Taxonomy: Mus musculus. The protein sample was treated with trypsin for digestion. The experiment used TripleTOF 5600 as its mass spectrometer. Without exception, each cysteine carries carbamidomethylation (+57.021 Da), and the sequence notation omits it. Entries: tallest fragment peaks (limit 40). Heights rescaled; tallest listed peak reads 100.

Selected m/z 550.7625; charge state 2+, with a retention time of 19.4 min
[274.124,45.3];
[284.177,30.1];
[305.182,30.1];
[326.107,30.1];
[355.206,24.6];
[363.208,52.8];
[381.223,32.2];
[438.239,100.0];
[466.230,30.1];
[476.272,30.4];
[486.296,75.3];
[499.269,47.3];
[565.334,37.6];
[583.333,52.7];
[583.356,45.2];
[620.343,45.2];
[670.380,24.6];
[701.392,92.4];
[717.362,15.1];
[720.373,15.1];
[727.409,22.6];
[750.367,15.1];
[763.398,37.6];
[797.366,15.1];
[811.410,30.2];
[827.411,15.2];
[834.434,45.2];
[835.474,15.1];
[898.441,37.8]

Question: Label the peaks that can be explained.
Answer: 284.177 y2 | 381.223 y3 | 438.239 y4 | 827.411 y7 | 898.441 y8 | 274.124 b3

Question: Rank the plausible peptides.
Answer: AMAM[Oxidation]ELGPHK
Confidence: confident

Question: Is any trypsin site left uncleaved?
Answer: It has none.

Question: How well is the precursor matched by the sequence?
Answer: A theoretical m/z of 550.7650 puts the error at -4.5 ppm.

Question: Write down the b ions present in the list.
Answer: b3.